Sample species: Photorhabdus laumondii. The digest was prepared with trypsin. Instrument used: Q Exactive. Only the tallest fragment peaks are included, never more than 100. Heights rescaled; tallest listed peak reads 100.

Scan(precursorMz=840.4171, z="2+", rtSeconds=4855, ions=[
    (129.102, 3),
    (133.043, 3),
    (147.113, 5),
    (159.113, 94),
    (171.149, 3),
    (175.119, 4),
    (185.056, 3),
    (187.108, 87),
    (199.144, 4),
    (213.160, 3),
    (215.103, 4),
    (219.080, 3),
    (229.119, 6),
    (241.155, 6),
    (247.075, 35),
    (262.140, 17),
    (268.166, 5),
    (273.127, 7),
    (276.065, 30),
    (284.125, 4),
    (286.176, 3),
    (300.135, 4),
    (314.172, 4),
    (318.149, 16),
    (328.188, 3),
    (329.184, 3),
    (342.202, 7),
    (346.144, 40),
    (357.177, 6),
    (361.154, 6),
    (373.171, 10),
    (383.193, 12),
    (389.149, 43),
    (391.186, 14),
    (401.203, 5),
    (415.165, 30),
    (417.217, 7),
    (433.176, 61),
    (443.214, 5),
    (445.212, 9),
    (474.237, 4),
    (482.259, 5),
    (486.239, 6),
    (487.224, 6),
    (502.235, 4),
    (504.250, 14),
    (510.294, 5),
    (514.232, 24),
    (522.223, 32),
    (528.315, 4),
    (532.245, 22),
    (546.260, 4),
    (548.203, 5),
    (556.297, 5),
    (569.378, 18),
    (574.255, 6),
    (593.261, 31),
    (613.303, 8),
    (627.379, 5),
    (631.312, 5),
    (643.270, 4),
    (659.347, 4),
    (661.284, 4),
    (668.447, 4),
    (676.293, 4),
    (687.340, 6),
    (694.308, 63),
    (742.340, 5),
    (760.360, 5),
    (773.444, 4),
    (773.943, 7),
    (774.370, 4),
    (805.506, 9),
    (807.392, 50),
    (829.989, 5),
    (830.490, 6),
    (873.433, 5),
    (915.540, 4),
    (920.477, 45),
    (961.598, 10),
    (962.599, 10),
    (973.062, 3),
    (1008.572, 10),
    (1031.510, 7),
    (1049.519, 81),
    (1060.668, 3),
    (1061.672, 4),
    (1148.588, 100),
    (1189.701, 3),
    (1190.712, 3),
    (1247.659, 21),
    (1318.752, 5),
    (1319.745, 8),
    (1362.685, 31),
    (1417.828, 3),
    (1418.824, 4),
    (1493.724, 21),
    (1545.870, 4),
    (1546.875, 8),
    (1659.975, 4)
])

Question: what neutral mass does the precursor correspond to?
First m/z − 1.00728, then × 2: 1678.820 Da.

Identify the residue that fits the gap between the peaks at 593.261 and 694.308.
A gap of 101.047 fits threonine (T), residue mass 101.048.

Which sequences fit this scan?
SVMDVVELITAMEDK [0.99]

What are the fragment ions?
147.113 [y1 +K], 262.140 [y2 +D], 391.186 [y3 +E], 522.223 [y4 +M], 593.261 [y5 +A], 694.308 [y6 +T], 807.392 [y7 +I], 920.477 [y8 +L], 1049.519 [y9 +E], 1148.588 [y10 +V], 1247.659 [y11 +V], 1362.685 [y12 +D], 1493.724 [y13 +M], 187.108 [b2 +SV], 318.149 [b3 +M], 433.176 [b4 +D], 532.245 [b5 +V], 631.312 [b6 +V], 760.360 [b7 +E], 873.433 [b8 +L], 129.102 [y1-H2O], 373.171 [y3-H2O], 676.293 [y6-H2O], 1031.510 [y9-H2O], 300.135 [b3-H2O], 415.165 [b4-H2O], 514.232 [b5-H2O], 613.303 [b6-H2O], 742.340 [b7-H2O], 159.113 [a2], 504.250 [a5], 171.149 [internal VV-CO], 199.144 [internal VV], 215.103 [internal DV], 219.080 [internal MD-CO], 229.119 [internal VE], 247.075 [internal MD], 268.166 [internal ITA-H2O], 286.176 [internal ITA], 314.172 [internal DVV], 328.188 [internal VVE], 342.202 [internal VEL], 346.144 [internal VMD], 417.217 [internal ITAM], 443.214 [internal DVVE], 445.212 [internal VMDV]

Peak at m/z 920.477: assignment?
m/z 920.477 is identified as y8, representing the last 8 residues (LITAMEDK), charge 1+.

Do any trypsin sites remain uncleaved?
The peptide contains none.

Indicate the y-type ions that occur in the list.
y1, y2, y3, y4, y5, y6, y7, y8, y9, y10, y11, y12 and y13.